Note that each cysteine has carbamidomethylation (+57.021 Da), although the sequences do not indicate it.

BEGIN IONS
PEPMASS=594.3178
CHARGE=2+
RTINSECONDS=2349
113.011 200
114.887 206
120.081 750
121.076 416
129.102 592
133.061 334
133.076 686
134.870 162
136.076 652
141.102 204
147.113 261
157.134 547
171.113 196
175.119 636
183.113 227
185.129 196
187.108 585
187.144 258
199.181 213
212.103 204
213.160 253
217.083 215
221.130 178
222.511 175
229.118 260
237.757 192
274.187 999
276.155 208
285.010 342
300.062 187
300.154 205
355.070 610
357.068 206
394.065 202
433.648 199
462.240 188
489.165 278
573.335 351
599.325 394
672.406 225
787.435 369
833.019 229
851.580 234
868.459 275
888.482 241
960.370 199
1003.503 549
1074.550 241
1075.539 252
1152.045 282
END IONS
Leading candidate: LADTDVIADVR, 99%
Molecular formula: C50H86N14O19 | Theoretical neutral mass: 1186.6194 Da | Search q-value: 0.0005 | Species: Mycobacterium tuberculosis | Residues whose order the peaks leave open: I7-D9
Assignments: 175.119 is y1, 274.187 is y2, 573.335 is y5, 672.406 is y6, 787.435 is y7, 888.482 is y8, 1003.503 is y9, 1074.550 is y10, 185.129 is b2, 300.154 is b3, 157.134 is a2

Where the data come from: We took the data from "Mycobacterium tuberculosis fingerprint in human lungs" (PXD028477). The study's record names Homo sapiens and Mycobacterium tuberculosis H37Rv. Conditions of this sample: material: exhaled breath condensate; extract: total protein, trypsin digest. The proteins had been digested by trypsin. Analysis was carried out on Q Exactive HF-X.